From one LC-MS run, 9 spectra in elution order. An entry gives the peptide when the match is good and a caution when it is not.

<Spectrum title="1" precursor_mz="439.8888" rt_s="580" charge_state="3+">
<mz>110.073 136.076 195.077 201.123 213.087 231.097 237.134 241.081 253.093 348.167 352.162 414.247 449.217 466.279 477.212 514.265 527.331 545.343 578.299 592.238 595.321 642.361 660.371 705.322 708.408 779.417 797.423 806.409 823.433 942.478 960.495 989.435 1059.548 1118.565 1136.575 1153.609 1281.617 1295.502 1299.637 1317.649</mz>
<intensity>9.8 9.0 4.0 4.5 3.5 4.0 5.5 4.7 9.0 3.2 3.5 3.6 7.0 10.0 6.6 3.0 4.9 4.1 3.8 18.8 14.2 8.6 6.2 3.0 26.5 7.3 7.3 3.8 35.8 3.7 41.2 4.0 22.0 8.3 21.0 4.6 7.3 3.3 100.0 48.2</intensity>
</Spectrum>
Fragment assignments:
- y3 +RKY, 466.279
- y4 +E, 595.321
- y5 +L, 708.408
- y6 +D, 823.433
- y7 +H, 960.495
- b9, 1136.575
- y4-NH3, 578.299
- y6-NH3, 806.409
- y7-H2O, 942.478
- b2-H2O, 241.081
- b4-H2O, 477.212
- b5-H2O, 592.238
- b6-H2O, 705.322
- b9-H2O, 1118.565
- a2, 231.097
- precursor, 1317.649
- VH internal, 237.134
- HD internal, 253.093
- VHD internal, 352.162
- ERK internal, 414.247
- DLER internal, 514.265
- LERK internal, 527.331
- H immonium, 110.073
- Y immonium, 136.076
Interpretation: EEVHDLERKY (prob. 99%)
Elemental formula: C57H88N16O20
Observed mass: 1316.645 Da

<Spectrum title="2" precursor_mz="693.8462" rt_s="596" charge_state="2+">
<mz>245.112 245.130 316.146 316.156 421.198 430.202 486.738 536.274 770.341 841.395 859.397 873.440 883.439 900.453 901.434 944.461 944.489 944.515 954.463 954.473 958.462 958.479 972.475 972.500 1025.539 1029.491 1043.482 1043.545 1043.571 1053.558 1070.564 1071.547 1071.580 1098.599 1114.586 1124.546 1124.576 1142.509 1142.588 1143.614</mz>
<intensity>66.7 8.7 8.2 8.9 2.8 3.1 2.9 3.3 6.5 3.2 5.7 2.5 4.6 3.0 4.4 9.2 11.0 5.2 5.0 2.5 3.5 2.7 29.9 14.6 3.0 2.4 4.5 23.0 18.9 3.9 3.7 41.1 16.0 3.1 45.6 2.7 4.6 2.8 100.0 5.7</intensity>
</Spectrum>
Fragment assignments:
- y2 +PE, 245.112
- y3 +A, 316.146
- b9, 901.434
- b10 +A, 972.475
- b10²⁺, 486.738
- b11 +V, 1071.547
- b11²⁺, 536.274
- b12 +A, 1142.588
- b9-H2O, 883.439
- b10-H2O, 954.463
- b12-H2O, 1124.576
- a9, 873.440
- a11, 1043.545
- a12, 1114.586
Interpretation: LPSRDSSGTAVAPE (prob. 90%)
Elemental formula: C57H95N17O23
Species: Homo sapiens
Observed mass: 1385.678 Da

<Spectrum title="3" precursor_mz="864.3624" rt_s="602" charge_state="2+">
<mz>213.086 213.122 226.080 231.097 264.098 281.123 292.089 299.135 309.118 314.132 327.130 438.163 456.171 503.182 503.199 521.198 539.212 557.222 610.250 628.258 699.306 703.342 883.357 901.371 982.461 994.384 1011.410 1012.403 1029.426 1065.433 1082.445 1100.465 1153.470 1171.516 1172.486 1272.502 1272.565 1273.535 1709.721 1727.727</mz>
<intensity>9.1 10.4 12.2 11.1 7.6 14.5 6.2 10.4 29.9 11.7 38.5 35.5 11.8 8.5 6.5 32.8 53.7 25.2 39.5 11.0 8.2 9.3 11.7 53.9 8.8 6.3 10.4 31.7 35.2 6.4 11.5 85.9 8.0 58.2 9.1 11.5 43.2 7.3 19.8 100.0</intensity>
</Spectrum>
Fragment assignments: no ion series assigned
Interpretation: no confident match
Observed mass: 1726.710 Da

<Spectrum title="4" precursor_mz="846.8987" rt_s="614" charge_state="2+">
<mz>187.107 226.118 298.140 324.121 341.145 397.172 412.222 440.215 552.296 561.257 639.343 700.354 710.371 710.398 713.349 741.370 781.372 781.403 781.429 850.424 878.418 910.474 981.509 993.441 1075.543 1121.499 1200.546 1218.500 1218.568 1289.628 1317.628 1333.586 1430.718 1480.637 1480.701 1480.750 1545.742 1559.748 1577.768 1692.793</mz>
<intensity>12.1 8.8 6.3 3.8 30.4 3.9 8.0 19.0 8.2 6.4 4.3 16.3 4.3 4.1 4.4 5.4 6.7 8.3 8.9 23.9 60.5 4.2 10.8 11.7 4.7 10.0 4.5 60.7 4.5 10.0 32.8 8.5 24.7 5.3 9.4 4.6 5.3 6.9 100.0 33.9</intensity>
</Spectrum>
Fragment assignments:
- b4, 397.172
- b7 +RTS, 741.370
- b8 +H, 878.418
- b11 +PQD, 1218.568
- b12 +V, 1317.628
- b13 +I, 1430.718
- b14 +E, 1559.748
- y13-H2O, 1480.637
- b11-H2O, 1200.546
- a8, 850.424
- a12, 1289.628
- precursor, 1692.793
- PQDV internal, 440.215
Interpretation: PPSDRTSHPQDVIED (prob. 60%); or DPPSDRTSHPQDVIE (prob. 20%); or another sequence or form (prob. 20%)
The evidence is split between these peptides.
Observed mass: 1691.783 Da

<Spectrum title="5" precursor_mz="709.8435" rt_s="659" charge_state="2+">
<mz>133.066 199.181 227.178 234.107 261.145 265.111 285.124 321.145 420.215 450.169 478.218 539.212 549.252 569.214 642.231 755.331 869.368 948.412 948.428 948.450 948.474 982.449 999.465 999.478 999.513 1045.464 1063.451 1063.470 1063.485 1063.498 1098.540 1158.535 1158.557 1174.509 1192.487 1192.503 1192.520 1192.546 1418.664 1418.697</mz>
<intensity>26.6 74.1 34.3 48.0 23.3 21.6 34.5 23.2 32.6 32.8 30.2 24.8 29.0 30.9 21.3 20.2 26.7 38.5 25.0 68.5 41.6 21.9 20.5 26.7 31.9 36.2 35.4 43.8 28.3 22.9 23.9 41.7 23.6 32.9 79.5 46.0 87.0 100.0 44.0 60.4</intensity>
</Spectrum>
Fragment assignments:
- y2 +TN, 234.107
- y3 +S, 321.145
- y4 +V, 420.215
- b10, 999.478
- b11 +V, 1098.540
- y12-NH3, 1174.509
- b7-NH3, 755.331
- b10-NH3, 982.449
Interpretation: LNGQEETAGVVSTN (prob. 60%); or another sequence or form (prob. 40%)
Observed mass: 1417.672 Da

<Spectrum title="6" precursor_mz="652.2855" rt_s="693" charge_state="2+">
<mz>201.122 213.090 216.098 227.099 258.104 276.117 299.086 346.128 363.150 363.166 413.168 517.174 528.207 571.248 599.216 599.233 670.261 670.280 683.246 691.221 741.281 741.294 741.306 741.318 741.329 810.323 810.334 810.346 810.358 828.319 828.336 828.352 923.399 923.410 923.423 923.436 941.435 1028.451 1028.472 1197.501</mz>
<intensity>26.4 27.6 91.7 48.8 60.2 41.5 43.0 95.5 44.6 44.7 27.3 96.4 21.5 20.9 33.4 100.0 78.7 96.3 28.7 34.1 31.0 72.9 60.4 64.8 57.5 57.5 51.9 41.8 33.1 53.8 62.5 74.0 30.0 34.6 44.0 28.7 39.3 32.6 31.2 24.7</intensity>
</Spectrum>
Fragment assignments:
- y3 +QSE, 363.150
- b6, 599.233
- b7 +A, 670.261
- b8 +A, 741.306
- b9 +S, 828.336
- b10 +L, 941.435
- y3-NH3, 346.128
- b9-H2O, 810.323
- b10-H2O, 923.410
Interpretation: (pyro)-QDADVSAASLQSE (prob. 90%)
Elemental formula: C52H82N14O25
Species: Homo sapiens
Observed mass: 1302.556 Da

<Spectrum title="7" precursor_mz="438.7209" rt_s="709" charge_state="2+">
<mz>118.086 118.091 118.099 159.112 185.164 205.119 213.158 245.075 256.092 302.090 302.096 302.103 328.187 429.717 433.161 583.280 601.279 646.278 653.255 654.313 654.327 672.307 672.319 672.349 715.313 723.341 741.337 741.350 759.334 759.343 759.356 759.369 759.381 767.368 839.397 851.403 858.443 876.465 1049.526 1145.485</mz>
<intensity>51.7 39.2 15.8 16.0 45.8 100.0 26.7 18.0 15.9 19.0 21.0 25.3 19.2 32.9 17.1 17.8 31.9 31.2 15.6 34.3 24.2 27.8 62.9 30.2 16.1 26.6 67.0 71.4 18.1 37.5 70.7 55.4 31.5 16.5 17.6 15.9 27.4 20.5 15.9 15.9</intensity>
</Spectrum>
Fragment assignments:
- y1 +V, 118.086
- y2 +S, 205.119
- b2 +VL, 213.158
- b3 +D, 328.187
- b6 +EGS, 601.279
- b7 +A, 672.319
- b8 +S, 759.356
- y7-H2O, 646.278
- b6-H2O, 583.280
- b7-H2O, 654.313
- b8-H2O, 741.337
- a2, 185.164
- precursor-H2O²⁺, 429.717
- DE internal, 245.075
- DEG internal, 302.096
Interpretation: VLDEGSASV (prob. 85%); or another sequence or form (prob. 15%)
Elemental formula: C36H61N9O16
Species: Homo sapiens
Observed mass: 875.427 Da

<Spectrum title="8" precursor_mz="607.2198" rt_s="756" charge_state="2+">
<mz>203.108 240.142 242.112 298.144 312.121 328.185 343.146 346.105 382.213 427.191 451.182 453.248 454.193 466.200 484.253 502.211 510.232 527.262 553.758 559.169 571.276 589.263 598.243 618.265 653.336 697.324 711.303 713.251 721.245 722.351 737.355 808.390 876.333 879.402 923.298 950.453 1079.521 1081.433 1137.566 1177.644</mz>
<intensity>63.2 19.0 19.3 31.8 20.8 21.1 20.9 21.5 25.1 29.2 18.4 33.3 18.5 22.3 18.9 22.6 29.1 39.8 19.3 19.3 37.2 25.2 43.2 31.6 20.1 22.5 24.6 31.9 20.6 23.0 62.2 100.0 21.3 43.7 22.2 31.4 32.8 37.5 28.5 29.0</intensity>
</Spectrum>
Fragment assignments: no ion series assigned
Interpretation: unidentified
Observed mass: 1212.425 Da

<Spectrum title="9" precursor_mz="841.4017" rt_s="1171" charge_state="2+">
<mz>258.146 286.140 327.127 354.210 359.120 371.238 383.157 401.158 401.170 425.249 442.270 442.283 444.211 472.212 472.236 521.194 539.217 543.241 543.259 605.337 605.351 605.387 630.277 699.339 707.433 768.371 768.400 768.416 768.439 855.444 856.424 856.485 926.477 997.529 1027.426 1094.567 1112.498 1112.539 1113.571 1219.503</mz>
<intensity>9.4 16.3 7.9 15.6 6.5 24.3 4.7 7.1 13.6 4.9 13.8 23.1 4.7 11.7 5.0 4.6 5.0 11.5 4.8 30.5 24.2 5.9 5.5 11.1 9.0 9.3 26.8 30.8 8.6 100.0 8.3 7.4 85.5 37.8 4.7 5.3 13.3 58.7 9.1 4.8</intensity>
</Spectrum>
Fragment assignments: no ion series assigned
Interpretation: no reliable match
Observed mass: 1680.789 Da

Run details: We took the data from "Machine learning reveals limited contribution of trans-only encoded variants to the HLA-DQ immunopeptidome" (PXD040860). The sample was obtained from Homo sapiens. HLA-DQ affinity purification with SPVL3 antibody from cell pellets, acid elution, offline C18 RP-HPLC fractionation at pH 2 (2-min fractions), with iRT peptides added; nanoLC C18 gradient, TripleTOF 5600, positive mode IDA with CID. The sample: run type: fraction series; strain: IHW09090; material: HLA-homozygous B lymphoblastoid cells; medium: RPMI with 15% fetal bovine serum and sodium pyruvate; extract: HLA-DQ-bound peptides (SPVL3 antibody affinity eluate); fraction: RP-HPLC fraction 16. Take into account that no protease digestion was applied to these peptides. Which instrument? TripleTOF 5600.